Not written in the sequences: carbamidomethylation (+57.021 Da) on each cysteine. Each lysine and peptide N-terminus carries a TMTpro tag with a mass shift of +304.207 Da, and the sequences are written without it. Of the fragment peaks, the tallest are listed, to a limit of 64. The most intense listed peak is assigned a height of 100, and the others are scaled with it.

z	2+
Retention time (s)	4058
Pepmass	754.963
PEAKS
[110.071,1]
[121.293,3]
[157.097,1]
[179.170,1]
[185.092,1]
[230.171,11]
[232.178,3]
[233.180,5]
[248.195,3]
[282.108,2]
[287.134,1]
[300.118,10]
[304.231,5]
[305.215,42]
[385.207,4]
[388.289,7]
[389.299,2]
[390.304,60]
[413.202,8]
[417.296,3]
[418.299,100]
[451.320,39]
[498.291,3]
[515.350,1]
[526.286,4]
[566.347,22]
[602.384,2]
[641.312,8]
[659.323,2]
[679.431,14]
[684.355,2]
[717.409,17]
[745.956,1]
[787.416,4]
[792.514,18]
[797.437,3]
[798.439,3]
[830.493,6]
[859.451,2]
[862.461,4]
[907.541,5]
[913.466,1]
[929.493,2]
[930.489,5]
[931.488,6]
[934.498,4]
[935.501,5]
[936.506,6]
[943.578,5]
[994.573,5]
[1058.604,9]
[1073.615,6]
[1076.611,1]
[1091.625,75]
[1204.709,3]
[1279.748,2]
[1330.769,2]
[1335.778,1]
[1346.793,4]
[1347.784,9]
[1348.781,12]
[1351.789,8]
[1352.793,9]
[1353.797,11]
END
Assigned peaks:
y1 +K	451.320
y2 +D	566.347
y3 +L	679.431
y4 +L	792.514
y5 +D	907.541
y6 +S	994.573
y7 +P	1091.625
b1 +I	418.299
b2 +P	515.350
b3 +S	602.384
b4 +D	717.409
b5 +L	830.493
b6 +L	943.578
b7 +D	1058.604
y7-H2O	1073.615
a1	390.304
precursor-H2O²⁺	745.956
internal PS-CO	157.097
internal PS	185.092
internal PSD-H2O	282.108
internal PSD	300.118
internal PSDL	413.202
internal PSDLL	526.286
internal PSDLLD	641.312
intact tag	305.215
Matches:
1. IPSDLLDK: 99%
Mods: only the fixed ones; Chemical formula: C56[13C]14H119N11[15N]4O20; Protein match: GRB10-interacting GYF protein 2 (GIGYF2, Q6Y7W6); Protein positions: 58-65; Species: Homo sapiens; Observed mass: 1507.911 Da; Stretches of unproven order: none

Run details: Species sampled: Homo sapiens. Conditions of this sample: material: cells. Digestion enzyme: trypsin. Fragmentation technique: HCD.